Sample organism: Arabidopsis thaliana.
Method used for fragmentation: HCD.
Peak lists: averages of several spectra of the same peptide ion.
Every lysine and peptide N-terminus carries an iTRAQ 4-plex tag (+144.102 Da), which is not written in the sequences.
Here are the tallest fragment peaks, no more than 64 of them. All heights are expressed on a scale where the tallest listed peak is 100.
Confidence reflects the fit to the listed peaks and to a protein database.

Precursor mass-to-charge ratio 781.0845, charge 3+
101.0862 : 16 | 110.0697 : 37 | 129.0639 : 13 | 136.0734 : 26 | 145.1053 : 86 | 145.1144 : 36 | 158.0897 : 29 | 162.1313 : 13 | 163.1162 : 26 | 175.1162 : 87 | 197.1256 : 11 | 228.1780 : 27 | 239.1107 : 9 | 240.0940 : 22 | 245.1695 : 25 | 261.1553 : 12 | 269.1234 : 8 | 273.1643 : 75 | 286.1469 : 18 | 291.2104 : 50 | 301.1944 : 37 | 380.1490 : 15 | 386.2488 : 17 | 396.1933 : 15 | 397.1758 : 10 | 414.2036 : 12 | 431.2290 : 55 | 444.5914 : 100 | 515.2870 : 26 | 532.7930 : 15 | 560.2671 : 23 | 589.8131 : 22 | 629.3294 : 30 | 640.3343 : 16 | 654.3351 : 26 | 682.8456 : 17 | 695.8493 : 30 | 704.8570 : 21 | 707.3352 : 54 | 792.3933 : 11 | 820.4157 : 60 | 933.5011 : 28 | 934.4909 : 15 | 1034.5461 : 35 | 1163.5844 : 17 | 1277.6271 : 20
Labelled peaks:
175.1162 → y1
145.1053 → intact tag
273.1643 → b1
820.4157 → y6
431.2290 → y3
707.3352 → y5
1034.5461 → y8
695.8493 → b9-H2O^2
629.3294 → b4
158.0897 → y1-NH3
933.5011 → y7
136.0734 → Y immonium
654.3351 → b8^2
515.2870 → b3
245.1695 → a1
560.2671 → y4
589.8131 → b7^2
704.8570 → b9^2
1277.6271 → y10
286.1469 → y2-NH3
386.2488 → b2
1163.5844 → y9
532.7930 → b6^2
934.4909 → y7 isotope
261.1553 → int LF
414.2036 → y3-NH3
792.3933 → b5
Best candidate: QLENYKNETILFEQQR
Certainty: 99%
PTMs: only the fixed ones; Theoretical neutral mass: 2340.2317 Da; Intensity explained: 65%; Bonds covered: 14 of 15; From protein: ATP synthase subunit b, chloroplastic (atpF, P56759); Position in protein: 120-135